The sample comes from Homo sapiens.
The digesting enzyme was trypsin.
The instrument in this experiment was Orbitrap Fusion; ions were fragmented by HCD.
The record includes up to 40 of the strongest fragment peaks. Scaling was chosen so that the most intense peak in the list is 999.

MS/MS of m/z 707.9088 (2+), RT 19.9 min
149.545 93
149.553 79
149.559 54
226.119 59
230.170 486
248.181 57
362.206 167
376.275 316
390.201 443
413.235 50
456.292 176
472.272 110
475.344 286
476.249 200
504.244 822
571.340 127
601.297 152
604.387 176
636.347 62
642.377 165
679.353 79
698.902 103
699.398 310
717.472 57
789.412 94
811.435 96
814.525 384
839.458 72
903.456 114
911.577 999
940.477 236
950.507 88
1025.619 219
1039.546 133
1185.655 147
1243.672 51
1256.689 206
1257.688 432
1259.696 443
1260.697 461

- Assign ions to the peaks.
  376.275,y1
475.344,y2
604.387,y3
717.472,y4
814.525,y5
911.577,y6
456.292,y6(2+)
1025.619,y7
390.201,b1
504.244,b2
601.297,b3
811.435,b5
940.477,b6
1039.546,b7
362.206,a1
476.249,a2
698.902,p-H2O(2+)
699.398,p-NH3(2+)
230.170,whole tag

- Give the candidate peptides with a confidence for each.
  * [+229.1629]-C[+57.0215]NPPLEVK[+229.1629] [99%]

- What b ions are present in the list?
  b1, b2, b3, b5, b6 and b7.

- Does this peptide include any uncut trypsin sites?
  There are none.

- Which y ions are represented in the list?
  y1, y2, y3, y4, y5, y6 and y7.

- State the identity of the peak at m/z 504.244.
  m/z 504.244, ion b2, the first 2 residues (CN), charge 1+.